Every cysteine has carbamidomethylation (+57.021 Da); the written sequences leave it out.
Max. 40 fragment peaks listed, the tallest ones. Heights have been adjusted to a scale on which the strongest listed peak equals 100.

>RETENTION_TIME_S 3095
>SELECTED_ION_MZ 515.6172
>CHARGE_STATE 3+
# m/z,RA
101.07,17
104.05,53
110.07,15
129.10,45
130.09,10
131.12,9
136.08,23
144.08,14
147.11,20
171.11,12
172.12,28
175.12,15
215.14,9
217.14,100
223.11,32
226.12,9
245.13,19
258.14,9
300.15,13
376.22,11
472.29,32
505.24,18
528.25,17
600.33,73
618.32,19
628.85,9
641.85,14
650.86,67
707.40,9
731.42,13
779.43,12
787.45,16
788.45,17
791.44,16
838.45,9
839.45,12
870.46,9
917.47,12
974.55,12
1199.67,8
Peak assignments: y1 +K 147.11; y3 +TQ 376.22; y8 974.55; y10 +PQ 1199.67; y10 2+ 600.33; y11 2+ +T 650.86; y12 2+ +I 707.40; b2 +MI 245.13; y1-H2O 129.10; y1-NH3 130.09; y2-NH3 258.14; y11-H2O 2+ 641.85; a2 217.14; internal IT 215.14; internal PQ 226.12; Q immonium 101.07; M immonium 104.05
Leading candidate: MITPQDKELLTQK
Chance of being right: 99%
Elemental formula: C67H117N17O22S; Precursor error: +1.2 ppm; Share of listed intensity explained: 57%; Bond coverage: 6 of 12
Probable second peptide in the scan: IGEIIGGSER, charge 2, m/z 515.78; its peaks: b2 171.11; y1 175.12; b3 300.15; y5 505.24; y6 618.32; y9 917.47

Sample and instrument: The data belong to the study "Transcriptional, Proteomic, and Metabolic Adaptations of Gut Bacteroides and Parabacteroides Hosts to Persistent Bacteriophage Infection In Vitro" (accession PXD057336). Digested with trypsin. Acquisition details: instrument Orbitrap Exploris 480, fragmentation HCD.